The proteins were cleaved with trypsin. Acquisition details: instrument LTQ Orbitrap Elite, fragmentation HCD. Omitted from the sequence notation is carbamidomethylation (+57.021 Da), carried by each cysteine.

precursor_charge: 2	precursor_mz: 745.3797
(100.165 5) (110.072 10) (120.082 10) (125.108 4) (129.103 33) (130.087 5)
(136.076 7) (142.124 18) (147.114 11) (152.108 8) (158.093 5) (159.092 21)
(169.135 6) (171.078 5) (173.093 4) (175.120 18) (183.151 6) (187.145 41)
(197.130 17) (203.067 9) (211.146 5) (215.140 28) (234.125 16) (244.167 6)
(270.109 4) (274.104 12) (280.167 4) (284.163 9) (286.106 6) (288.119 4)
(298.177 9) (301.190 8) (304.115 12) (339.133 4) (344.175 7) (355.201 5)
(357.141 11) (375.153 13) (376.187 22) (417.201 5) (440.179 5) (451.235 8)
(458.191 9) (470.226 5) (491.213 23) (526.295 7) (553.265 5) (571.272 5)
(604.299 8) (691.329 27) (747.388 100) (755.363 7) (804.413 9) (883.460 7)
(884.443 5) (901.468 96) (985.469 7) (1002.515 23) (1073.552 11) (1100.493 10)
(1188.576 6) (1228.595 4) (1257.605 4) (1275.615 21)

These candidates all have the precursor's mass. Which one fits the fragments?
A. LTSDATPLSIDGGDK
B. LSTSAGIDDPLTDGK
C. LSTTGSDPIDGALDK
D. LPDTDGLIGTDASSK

LTSDATPLSIDGGDK, choice A. The counts of b and y ions that match are 14 for A, 2 for B, 3 for C and 2 for D.

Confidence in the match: secure
Matched peaks: 129.103 (y1-H2O); 130.087 (y1-NH3); 147.114 (y1); 173.093 (int(AT)); 183.151 (int(PL-CO)); 187.145 (a2); 197.130 (b2-H2O); 203.067 (int(SD)); 211.146 (int(PL)); 215.140 (b2); 270.109 (int(DAT-H2O)); 274.104 (int(SDA)); 280.167 (int(PLS-H2O)); 284.163 (b3-H2O); 286.106 (int(TSD-H2O)); 288.119 (int(DAT)); 298.177 (int(PLS)); 304.115 (int(TSD)); 375.153 (int(TSDA)); 376.187 (y4); 417.201 (b4); 451.235 (y9²⁺); 470.226 (b5-H2O); 491.213 (y5); 571.272 (b6-H2O); 604.299 (y6); 691.329 (y7); 804.413 (y8); 883.460 (y9-H2O); 884.443 (y9-NH3); 901.468 (y9); 1002.515 (y10); 1073.552 (y11); 1188.576 (y12); 1257.605 (y13-H2O); 1275.615 (y13)